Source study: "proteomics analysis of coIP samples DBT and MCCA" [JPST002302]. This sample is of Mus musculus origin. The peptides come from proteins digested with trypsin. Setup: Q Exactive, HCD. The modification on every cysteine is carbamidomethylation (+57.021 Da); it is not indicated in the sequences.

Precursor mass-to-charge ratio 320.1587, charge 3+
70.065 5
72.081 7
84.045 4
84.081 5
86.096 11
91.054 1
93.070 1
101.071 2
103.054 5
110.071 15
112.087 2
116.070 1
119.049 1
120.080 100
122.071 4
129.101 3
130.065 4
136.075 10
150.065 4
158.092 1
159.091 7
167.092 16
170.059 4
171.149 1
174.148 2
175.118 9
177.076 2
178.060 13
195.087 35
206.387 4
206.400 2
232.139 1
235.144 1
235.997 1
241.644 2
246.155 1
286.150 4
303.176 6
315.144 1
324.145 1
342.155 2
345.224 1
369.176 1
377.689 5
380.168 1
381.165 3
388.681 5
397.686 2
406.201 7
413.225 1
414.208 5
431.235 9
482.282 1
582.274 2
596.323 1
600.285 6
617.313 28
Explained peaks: 175.118 -> y1 +R; 303.176 -> y2 +Q; 431.235 -> y3 +Q; 617.313 -> y4 +W; 377.689 -> y5²⁺ +H; 406.201 -> y6²⁺ +G; 342.155 -> b3 +FGH; 158.092 -> y1-NH3; 286.150 -> y2-NH3; 413.225 -> y3-H2O; 414.208 -> y3-NH3; 600.285 -> y4-NH3; 369.176 -> y5-NH3²⁺; 397.686 -> y6-NH3²⁺; 324.145 -> b3-H2O; 167.092 -> GH-CO internal; 195.087 -> GH internal; 315.144 -> WQ internal; 381.165 -> GHW internal; 84.045 -> immonium Q-NH3; 101.071 -> immonium Q; 110.071 -> immonium H; 112.087 -> immonium R-NH3; 120.080 -> immonium F; 159.091 -> immonium W
Peptide: FGHWQQR - confident
Chemical formula: C44H59N15O10
Matched intensity: 72%
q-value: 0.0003
Observed mass: 957.454 Da
Residues the ladder does not order: none